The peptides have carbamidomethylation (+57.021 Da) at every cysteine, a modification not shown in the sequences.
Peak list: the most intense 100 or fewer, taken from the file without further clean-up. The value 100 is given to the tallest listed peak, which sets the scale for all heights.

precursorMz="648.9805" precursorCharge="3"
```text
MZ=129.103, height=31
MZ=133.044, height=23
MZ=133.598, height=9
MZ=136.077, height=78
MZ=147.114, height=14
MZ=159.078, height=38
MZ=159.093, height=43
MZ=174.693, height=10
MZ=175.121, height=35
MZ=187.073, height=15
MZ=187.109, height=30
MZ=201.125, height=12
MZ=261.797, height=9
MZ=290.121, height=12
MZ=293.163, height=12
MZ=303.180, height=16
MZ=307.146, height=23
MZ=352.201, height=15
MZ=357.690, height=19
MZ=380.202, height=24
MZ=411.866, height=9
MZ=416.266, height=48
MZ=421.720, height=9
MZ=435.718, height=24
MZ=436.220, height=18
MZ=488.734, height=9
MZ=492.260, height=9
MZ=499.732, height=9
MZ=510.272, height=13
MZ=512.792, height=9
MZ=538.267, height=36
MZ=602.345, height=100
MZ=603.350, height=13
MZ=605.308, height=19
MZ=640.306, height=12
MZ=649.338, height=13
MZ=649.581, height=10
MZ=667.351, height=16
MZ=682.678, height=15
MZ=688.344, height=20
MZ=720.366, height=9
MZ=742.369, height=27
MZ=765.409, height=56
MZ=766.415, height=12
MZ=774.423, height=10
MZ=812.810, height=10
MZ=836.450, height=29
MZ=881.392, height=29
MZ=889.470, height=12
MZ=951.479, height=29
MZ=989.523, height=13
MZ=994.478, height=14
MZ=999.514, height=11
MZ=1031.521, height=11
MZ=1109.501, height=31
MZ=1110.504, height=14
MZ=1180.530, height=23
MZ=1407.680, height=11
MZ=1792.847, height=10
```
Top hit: DATLHPMDIDAYWLQR
Chance of being right: 99%
PTMs: none; Formula: C87H129N23O26S; Monoisotopic mass: 1943.9200 Da; Explained intensity: 58%; Bond coverage: 10 of 15; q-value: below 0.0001; Source protein: U5 small nuclear ribonucleoprotein 200 kDa helicase (LOC113505650, A0A7E5WTU0); Location: 265-280; Organism: Trichoplusia ni; Order not shown by the fragments: D1-A2, T3-H5, P6-D8
Peaks accounted for: 175.121 y1, 303.180 y2, 416.266 y3, 602.345 y4, 765.409 y5, 836.450 y6, 951.479 y7, 1407.680 y11, 187.073 b2, 538.267 b5, 881.392 b8, 994.478 b9, 1109.501 b10, 1180.530 b11, 293.163 y4-NH3++, 488.734 b9-H2O++, 159.078 a2, 510.272 a5, 352.201 int TLH, 136.077 Imm-Y, 159.093 Imm-W, 603.350 y4 isotope, 766.415 y5 isotope, 1110.504 b10 isotope

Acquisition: Biological source: Trichoplusia ni. Digested with trypsin. Fragmentation by HCD; spectra measured on Orbitrap Exploris 480.